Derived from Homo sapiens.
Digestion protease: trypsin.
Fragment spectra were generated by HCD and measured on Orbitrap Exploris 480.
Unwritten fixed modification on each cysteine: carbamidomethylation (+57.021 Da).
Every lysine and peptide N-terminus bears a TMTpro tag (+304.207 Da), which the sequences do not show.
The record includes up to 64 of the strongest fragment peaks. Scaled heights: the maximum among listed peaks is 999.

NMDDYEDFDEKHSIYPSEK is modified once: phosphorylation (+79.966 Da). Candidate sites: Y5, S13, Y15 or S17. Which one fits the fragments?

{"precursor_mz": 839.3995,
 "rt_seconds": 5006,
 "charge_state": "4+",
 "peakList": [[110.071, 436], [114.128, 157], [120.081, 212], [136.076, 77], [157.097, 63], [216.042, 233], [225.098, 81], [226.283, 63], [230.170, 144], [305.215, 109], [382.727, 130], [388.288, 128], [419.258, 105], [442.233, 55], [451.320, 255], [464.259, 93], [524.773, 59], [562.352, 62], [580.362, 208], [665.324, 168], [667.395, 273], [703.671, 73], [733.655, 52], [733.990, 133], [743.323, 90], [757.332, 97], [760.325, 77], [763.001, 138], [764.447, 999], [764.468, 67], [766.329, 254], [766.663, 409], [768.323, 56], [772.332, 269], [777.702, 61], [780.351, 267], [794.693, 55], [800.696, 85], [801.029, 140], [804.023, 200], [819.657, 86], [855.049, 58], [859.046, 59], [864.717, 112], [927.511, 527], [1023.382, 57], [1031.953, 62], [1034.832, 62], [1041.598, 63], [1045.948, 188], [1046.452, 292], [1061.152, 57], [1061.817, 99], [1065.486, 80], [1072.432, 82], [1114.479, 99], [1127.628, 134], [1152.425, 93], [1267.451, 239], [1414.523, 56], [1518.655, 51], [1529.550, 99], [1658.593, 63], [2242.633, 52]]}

Modified at Y5: NMDDY[Phospho]EDFDEKHSIYPSEK. The signal assigned to b11++ at 1045.948, y7 at 1127.628 and b7 at 1267.451 is compatible with Y5 and not with S13. Putting the modification on Y5 matches b13+++ at 772.332, y5 at 927.511 and b7 at 1267.451; putting it on Y15 does not. Ion(s) y3 at 667.395, y4 at 764.447 and y5 at 927.511: match for Y5, no match for S17.

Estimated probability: 0.99
Labelled peaks: 110.071 is imm H, 120.081 is imm F, 136.076 is imm Y, 216.042 is imm Y(ph), 225.098 is internal HS, 305.215 is tag ion, 382.727 is y4++, 419.258 is b1, 451.320 is y1, 464.259 is y5++, 562.352 is y2-H2O, 580.362 is y2, 665.324 is b3, 667.395 is y3, 743.323 is b12+++, 764.447 is y4, 772.332 is b13+++, 780.351 is b4, 927.511 is y5, 1023.382 is b5, 1045.948 is b11++, 1046.452 is b11++ 13C, 1114.479 is b12++, 1127.628 is y7, 1152.425 is b6, 1267.451 is b7, 1414.523 is b8, 1529.550 is b9, 1658.593 is b10